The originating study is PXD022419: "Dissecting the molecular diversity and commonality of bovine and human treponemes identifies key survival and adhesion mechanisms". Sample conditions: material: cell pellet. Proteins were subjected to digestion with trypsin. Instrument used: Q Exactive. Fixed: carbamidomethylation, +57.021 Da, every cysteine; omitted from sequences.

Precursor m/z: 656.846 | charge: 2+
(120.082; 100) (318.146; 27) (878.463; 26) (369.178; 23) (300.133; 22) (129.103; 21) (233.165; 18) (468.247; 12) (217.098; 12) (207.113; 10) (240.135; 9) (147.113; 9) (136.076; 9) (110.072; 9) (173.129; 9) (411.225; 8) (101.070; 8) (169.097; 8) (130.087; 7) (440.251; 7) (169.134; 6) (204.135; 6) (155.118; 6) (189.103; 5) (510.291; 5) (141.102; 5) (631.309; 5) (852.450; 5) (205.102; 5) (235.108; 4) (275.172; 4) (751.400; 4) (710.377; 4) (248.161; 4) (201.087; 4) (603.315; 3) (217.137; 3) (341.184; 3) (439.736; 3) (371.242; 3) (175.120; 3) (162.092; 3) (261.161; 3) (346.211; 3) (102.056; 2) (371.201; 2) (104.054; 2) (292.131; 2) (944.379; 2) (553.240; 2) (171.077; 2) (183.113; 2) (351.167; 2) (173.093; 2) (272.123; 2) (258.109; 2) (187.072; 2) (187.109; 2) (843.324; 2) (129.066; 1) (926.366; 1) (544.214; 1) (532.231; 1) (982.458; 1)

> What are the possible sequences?
FSTVPAAEVYTK - very high

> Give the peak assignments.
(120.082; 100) [immonium F] (318.146; 27) [b3-H2O] (878.463; 26) [y8] (369.178; 23) [PAAE internal] (300.133; 22) [none] (129.103; 21) [y1-H2O] (233.165; 18) [none] (468.247; 12) [PAAEV internal] (217.098; 12) [b2-H2O] (207.113; 10) [a2] (240.135; 9) [PAA internal] (147.113; 9) [y1] (136.076; 9) [immonium Y] (110.072; 9) [none] (173.129; 9) [none] (411.225; 8) [y3] (101.070; 8) [none] (169.097; 8) [PA internal] (130.087; 7) [y1-NH3] (440.251; 7) [none] (169.134; 6) [none] (204.135; 6) [none] (155.118; 6) [none] (189.103; 5) [none] (510.291; 5) [y4] (141.102; 5) [PA-CO internal] (631.309; 5) [PAAEVY internal] (852.450; 5) [none] (205.102; 5) [none] (235.108; 4) [b2] (275.172; 4) [none] (751.400; 4) [none] (710.377; 4) [y6] (248.161; 4) [y2] (201.087; 4) [AE internal] (603.315; 3) [b6] (217.137; 3) [none] (341.184; 3) [none] (439.736; 3) [y8++] (371.242; 3) [none] (175.120; 3) [none] (162.092; 3) [none] (261.161; 3) [none] (346.211; 3) [none] (102.056; 2) [immonium E] (371.201; 2) [none] (104.054; 2) [none] (292.131; 2) [none] (944.379; 2) [none] (553.240; 2) [none] (171.077; 2) [none] (183.113; 2) [none] (351.167; 2) [none] (173.093; 2) [AE-CO internal] (272.123; 2) [AAE internal] (258.109; 2) [none] (187.072; 2) [none] (187.109; 2) [none] (843.324; 2) [none] (129.066; 1) [none] (926.366; 1) [none] (544.214; 1) [none] (532.231; 1) [none] (982.458; 1) [none]

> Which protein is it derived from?
Leucine-rich repeat protein (FUT82_11565, A0AAE6IUH5, Treponema phagedenis), residues 263 to 274 (not unique: other genes encoding it, 1).

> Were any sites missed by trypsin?
No missed cleavages.